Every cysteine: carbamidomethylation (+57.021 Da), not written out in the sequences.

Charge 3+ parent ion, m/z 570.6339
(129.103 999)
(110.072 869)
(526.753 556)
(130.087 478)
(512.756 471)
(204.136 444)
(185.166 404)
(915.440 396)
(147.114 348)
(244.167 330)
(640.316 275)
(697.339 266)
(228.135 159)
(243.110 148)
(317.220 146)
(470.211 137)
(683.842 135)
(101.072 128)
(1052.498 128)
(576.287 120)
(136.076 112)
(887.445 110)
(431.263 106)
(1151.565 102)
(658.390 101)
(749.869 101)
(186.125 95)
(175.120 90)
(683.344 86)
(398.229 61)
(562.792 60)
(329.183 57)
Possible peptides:
- IVQRECEHVQNLGK (99%)
Theoretical neutral mass: 1708.8679 Da
Precursor error: +7.0 ppm
Matched intensity: 80%
Bonds covered: 7 of 13
Taxon: Equus caballus
Ion assignments:
ion	m/z
Imm-Q	101.072
Imm-H	110.072
y1-H2O	129.103
y1-NH3	130.087
y1	147.114
a2	185.166
y2-H2O	186.125
y2	204.136
internal VQ	228.135
internal QN	243.110
y3	317.220
y7 2+	398.229
y4	431.263
b8 2+	526.753
b9 2+	576.287
b10 2+	640.316
y6	658.390
b11 2+	697.339
a7	887.445
b7	915.440
b8	1052.498
b9	1151.565

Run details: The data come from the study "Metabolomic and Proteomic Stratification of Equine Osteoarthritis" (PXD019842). This one is from Equus caballus. Sample conditions: material: synovial fluid; extract: ProteoMiner depleted. The peptides result from digestion with trypsin. Source instrument: Q Exactive.